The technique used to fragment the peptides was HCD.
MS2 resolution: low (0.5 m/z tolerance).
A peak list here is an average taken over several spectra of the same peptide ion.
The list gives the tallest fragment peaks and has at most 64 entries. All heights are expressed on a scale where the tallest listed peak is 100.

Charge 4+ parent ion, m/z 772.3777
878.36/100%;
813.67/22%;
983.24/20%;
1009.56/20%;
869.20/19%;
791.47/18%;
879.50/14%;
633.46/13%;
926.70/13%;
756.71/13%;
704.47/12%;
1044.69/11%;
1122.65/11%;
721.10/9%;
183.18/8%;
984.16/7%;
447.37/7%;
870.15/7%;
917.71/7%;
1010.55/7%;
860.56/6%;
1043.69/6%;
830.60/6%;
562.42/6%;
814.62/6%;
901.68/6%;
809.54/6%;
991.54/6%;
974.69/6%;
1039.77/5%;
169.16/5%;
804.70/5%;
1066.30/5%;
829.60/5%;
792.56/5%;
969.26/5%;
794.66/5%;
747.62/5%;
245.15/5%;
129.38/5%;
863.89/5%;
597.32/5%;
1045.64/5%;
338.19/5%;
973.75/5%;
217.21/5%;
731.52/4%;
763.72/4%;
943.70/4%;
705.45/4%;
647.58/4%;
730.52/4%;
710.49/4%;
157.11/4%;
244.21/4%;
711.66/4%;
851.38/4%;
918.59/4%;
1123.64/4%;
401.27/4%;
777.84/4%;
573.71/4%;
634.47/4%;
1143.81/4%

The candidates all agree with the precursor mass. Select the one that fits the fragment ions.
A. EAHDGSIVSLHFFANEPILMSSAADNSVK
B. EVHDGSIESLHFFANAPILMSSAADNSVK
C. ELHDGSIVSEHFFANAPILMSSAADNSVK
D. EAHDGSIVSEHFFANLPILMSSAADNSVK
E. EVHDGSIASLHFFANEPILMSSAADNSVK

Option A, EAHDGSIVSLHFFANEPILMSSAADNSVK.

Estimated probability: 99%
Ion assignments: 878.36 = b16^2 or y9; 813.67 = b15^2; 983.24 = b18^2; 1009.56 = y10 or b10; 869.20 = b16-H2O^2; 791.47 = y8; 633.46 = y6; 926.70 = b17^2; 756.71 = b14^2; 704.47 = y7; 1122.65 = y11; 721.10 = b13^2; 183.18 = b2-H2O; 447.37 = y4; 562.42 = y5; 809.54 = b8; 792.56 = y8 isotope; 597.32 = b6; 338.19 = b3; 705.45 = y7 isotope; 710.49 = b7; 1123.64 = y11 isotope; 634.47 = y6 isotope